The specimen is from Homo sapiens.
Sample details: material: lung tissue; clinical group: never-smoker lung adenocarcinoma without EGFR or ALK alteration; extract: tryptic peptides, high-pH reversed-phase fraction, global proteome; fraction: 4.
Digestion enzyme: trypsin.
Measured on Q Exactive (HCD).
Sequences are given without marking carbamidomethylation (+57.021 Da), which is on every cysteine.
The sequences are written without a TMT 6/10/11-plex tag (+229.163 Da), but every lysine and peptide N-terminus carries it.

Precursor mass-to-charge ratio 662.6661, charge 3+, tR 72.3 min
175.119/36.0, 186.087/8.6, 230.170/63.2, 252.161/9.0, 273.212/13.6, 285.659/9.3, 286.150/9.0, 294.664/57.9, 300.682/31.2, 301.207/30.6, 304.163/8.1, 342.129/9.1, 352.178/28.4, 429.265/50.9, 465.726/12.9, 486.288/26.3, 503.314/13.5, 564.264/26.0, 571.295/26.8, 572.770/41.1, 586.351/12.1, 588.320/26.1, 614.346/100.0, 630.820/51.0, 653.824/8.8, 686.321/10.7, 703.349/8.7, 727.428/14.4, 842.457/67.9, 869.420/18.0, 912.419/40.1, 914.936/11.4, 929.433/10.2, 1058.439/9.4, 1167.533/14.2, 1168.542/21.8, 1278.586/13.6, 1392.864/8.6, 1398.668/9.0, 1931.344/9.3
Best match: AQGQLDSQPEDQRER - 99%
Formula: C77[13C]4H133N26[15N]O31 | Monoisotopic mass: 1984.9765 Da | Matched intensity: 72% | Bonds covered: 10 of 14 | Protein: Pleckstrin homology-like domain family B member 3 (PHLDB3, Q6NSJ2) | Location: 200-214 | Neutral mass: 1984.976 Da
Peak identities:
ion	m/z
y1	175.119
int(QG)	186.087
cleaved tag	230.170
a1	273.212
y4-H2O(2+)	285.659
y2-H2O	286.150
y4(2+)	294.664
b1	301.207
y2	304.163
int(PED)	342.129
y5(2+)	352.178
b2	429.265
b3	486.288
y4-NH3	571.295
y9(2+)	572.770
a4	586.351
y4	588.320
b4	614.346
y5-NH3	686.321
y5	703.349
b5	727.428
b6	842.457
y7-NH3	912.419
b11	1398.668